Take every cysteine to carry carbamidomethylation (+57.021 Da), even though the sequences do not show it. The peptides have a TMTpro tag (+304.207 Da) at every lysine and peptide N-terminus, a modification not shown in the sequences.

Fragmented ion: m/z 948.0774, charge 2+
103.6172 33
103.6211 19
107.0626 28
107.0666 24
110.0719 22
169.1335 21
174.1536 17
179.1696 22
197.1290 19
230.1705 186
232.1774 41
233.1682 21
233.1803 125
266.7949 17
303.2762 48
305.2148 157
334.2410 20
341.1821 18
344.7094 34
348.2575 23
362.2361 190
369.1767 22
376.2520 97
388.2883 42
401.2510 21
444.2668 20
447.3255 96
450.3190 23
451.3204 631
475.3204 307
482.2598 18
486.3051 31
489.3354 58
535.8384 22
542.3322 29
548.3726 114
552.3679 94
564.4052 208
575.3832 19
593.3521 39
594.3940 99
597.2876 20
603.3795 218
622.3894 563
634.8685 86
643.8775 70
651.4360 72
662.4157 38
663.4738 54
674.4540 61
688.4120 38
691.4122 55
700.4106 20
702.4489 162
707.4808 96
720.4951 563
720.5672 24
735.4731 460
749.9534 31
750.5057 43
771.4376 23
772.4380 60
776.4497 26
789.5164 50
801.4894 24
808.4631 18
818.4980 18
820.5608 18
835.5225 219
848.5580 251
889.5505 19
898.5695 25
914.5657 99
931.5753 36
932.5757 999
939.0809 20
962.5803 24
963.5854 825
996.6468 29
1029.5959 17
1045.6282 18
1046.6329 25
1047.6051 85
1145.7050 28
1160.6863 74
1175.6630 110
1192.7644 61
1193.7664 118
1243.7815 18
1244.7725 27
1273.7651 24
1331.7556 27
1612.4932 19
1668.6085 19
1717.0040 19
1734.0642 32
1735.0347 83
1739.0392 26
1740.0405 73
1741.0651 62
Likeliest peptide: GLFIIDPN[Deamidated]GVIK [99%]
Modifications: deamidation on N8 | Elemental formula: C77[13C]14H149N15[15N]4O23 | Precursor error: -1.2 ppm | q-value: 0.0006 | Protein match: Thioredoxin-dependent peroxide reductase, mitochondrial (PRDX3, P30048) | Position in protein: 185-196 | Taxon: Homo sapiens | Measured neutral mass: 1894.140 Da
Peak annotations: y1 (451.3204), y2 (564.4052), y3 (663.4738), y4 (720.4951), y5 (835.5225), y6 (932.5757), y7 (1047.6051), y8 (1160.6863), y9 (1273.7651), b1 (362.2361), b2 (475.3204), b3 (622.3894), b4 (735.4731), b5 (848.5580), b6 (963.5854), b8 (1175.6630), b10 (1331.7556), y5-NH3 (818.4980), y7-H2O (1029.5959), a1 (334.2410), a2 (447.3255), a3 (594.3940), a4 (707.4808), a5 (820.5608), precursor-H2O²⁺ (939.0809), int. PN[Deamidated]GV (369.1767), int. PN[Deamidated]GVI (482.2598), tag ion (305.2148)

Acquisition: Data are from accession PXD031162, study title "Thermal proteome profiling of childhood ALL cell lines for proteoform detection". The sample is from Homo sapiens. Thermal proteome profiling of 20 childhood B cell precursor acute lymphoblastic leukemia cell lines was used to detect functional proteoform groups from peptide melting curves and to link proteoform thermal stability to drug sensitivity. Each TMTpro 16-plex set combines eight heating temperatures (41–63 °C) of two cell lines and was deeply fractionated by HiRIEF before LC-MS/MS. Cleaved with trypsin. Instrument: Q Exactive HF, HCD.